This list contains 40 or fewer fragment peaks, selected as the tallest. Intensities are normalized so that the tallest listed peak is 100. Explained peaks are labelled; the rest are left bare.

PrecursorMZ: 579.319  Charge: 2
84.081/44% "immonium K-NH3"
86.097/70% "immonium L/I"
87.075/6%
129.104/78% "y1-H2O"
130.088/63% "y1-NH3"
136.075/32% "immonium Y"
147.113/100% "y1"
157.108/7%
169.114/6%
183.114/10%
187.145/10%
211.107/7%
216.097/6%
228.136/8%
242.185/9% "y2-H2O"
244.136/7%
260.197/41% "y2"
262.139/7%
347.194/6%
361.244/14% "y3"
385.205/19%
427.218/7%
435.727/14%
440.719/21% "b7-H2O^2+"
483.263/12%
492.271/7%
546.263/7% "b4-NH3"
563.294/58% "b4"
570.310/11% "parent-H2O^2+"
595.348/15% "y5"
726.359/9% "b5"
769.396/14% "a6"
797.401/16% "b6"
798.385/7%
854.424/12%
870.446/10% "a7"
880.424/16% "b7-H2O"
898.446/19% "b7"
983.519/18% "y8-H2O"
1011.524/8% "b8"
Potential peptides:
* RKYDYATLK (0.99)
PTMs: none | Chemical formula: C53H84N14O15 | Monoisotopic mass: 1156.6241 Da | Intensity explained: 81% | Backbone bonds with an ion: 5 of 8 | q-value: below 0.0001 | From protein: Pneumococcal surface protein A (pspA, A0A0H2UMZ8) | Observed mass: 1156.623 Da | Order taken from the database: R1-D4

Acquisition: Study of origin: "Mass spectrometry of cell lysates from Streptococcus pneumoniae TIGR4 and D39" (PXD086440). Species listed for the study: Streptococcus pneumoniae TIGR4 and Streptococcus pneumoniae D39. Experimental condition: strain: TIGR4; genotype: wild type; material: cell lysate; extract: size-exclusion fractions 4-5, >10 kDa, SDS-PAGE band. The protease used was trypsin. Instrument used: Q Exactive HF.